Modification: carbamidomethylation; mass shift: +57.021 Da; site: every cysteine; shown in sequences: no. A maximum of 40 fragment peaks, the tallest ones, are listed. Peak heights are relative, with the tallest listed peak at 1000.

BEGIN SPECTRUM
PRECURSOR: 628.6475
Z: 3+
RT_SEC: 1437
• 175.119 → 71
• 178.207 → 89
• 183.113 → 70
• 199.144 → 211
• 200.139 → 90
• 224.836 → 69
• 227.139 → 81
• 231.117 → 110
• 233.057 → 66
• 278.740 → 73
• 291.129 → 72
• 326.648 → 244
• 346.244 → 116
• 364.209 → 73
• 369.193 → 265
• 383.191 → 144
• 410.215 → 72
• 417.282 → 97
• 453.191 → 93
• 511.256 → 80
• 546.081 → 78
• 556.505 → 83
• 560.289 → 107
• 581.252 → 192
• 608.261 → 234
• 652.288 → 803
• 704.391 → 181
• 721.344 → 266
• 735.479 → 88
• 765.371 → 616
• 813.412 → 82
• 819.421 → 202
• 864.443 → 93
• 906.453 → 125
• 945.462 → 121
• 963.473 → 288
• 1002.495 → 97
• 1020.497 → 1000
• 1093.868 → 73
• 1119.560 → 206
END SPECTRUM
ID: [Delta:H(2)C(2)]-TMGHAGAIVGGSDDTAAAKK (0.90)
Mods: an acetaldehyde adduct on the N-terminus; Calculated mass: 1882.9207 Da; Mass error: -0.0 ppm; Share of listed intensity explained: 72%; Backbone bonds with an ion: 12 of 19; From protein: Succinate--CoA ligase [ADP-forming] subunit alpha (sucD, A5FFV4)
Peak identities: 346.244 = y(3); 417.282 = y(4); 704.391 = y(7); 819.421 = y(8); 410.215 = y(8)++; 906.453 = y(9); 963.473 = y(10); 1020.497 = y(11); 1119.560 = y(12); 560.289 = y(12)++; 813.412 = y(18)++; 453.191 = b(4); 581.252 = b(6); 291.129 = b(6)++; 652.288 = b(7); 326.648 = b(7)++; 765.371 = b(8); 383.191 = b(8)++; 864.443 = b(9); 945.462 = y(10)-H2O; 1002.495 = y(11)-H2O; 231.117 = a(2); 200.139 = internal AK

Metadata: Origin (species): Flavobacterium johnsoniae UW101. Sample details: strain: UW101; extract: SDS-PAGE gel bands, trypsin digest. Proteolytic enzyme: trypsin. Data acquired on Orbitrap Fusion Lumos.